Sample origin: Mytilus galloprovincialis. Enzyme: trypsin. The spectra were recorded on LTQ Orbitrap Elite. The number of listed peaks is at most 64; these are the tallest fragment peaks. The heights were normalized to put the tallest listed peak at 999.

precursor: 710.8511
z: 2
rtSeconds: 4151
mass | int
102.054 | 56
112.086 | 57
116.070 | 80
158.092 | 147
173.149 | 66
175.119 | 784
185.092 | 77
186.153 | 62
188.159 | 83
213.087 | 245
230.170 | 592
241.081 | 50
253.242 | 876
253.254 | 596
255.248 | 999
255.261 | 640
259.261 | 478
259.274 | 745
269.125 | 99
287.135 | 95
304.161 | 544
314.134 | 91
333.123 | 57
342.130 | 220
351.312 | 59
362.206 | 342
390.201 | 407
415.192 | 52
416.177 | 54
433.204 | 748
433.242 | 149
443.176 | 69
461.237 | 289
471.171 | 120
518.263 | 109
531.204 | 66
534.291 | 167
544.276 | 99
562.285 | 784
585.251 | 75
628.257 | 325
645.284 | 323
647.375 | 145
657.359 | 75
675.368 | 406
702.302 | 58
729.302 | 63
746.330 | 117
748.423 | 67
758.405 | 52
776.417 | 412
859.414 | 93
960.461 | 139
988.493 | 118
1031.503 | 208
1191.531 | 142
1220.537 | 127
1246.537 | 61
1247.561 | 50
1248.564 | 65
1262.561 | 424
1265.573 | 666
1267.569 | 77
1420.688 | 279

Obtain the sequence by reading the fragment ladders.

In neutral form, the 2+ precursor at m/z 710.8511 has a mass of 1419.688 Da.

y series, C-terminal residue first, counted from water plus a proton (19.018):
y1 175.119: +156.101 = R
y2 304.161: +129.042 = E
y3 433.204: +129.043 = E
y5 645.284: +212.080 = a gap, perhaps D + P
y6 746.330: +101.046 = T
y7 859.414: +113.084 = L/I
y8 960.461: +101.047 = T
y9 1031.503: +71.042 = A
Remaining mass between the last y ion and MH+: 389.19 = C(+57.02) with the terminal +229.16

b series, N-terminal residue first, counted from a proton (1.007):
b1 390.201: +389.194 = C(+57.02) with the terminal +229.16
b2 461.237: +71.036 = A
b3 562.285: +101.048 = T
b4 675.368: +113.083 = L/I
b5 776.417: +101.049 = T
b7 988.493: +212.076 = a gap, perhaps D + P
How far from the last b ion to MH+ minus water? 414.19 = a gap (residues unknown)

Together the steps give [TMT6plex]-C[Carbamidomethyl]ATLT<212.076>EER, with each open stretch written as its mass. L is written for L/I.

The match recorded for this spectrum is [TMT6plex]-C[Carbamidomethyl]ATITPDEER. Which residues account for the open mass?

212.076: PD, 212.080 by calculation
The whole peptide comes to 1419.687 Da, against 1419.688 measured.

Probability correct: 0.99
Annotated peaks: 102.054: imm. E, 112.086: imm. R-NH3, 158.092: y1-NH3, 175.119: y1, 185.092: int. PD-CO, 213.087: int. PD, 230.170: tag ion, 287.135: y2-NH3, 304.161: y2, 314.134: int. TPD, 342.130: int. PDE, 362.206: a1, 390.201: b1, 415.192: y3-H2O, 416.177: y3-NH3, 433.204: y3, 433.242: a2, 443.176: int. TPDE, 461.237: b2, 471.171: int. PDEE, 531.204: y4-NH3, 534.291: a3, 544.276: b3-H2O, 562.285: b3, 628.257: y5-NH3, 645.284: y5, 647.375: a4, 657.359: b4-H2O, 675.368: b4, 729.302: y6-NH3, 746.330: y6, 748.423: a5, 758.405: b5-H2O, 776.417: b5, 859.414: y7, 960.461: y8, 988.493: b7, 1031.503: y9, 1420.688: p